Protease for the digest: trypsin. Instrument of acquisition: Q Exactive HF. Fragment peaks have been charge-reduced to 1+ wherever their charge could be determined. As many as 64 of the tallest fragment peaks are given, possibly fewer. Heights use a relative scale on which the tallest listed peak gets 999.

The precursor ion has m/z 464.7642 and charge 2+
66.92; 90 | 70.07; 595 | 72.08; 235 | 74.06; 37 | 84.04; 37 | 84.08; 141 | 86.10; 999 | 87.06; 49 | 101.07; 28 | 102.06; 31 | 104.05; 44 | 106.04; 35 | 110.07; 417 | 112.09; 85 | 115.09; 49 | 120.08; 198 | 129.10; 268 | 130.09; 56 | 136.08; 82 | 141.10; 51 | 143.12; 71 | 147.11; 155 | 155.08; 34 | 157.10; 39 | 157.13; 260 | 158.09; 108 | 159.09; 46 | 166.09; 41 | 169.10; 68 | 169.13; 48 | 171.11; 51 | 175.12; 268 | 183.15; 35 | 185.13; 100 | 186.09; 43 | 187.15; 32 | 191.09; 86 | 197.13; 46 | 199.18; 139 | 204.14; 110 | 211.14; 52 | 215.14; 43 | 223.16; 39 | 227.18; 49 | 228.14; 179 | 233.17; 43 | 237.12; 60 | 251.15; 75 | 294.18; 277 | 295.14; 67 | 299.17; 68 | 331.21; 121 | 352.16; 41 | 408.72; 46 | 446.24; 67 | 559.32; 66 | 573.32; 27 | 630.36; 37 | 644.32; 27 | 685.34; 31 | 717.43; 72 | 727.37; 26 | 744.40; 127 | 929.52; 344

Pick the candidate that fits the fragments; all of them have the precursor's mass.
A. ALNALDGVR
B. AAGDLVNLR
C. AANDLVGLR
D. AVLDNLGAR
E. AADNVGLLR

It's A: ALNALDGVR. b and y ions matched: 8 for A, 1 for B, 1 for C, 2 for D and 1 for E.

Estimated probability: 99%
Interpreted peaks: 72.08 (imm. V) | 86.10 (imm. L/I) | 87.06 (imm. N) | 112.09 (imm. R-NH3) | 157.13 (a2) | 158.09 (y1-NH3) | 175.12 (y1) | 185.13 (b2) | 299.17 (b3) | 331.21 (y3) | 446.24 (y4) | 559.32 (y5) | 630.36 (y6) | 727.37 (y7-NH3) | 744.40 (y7)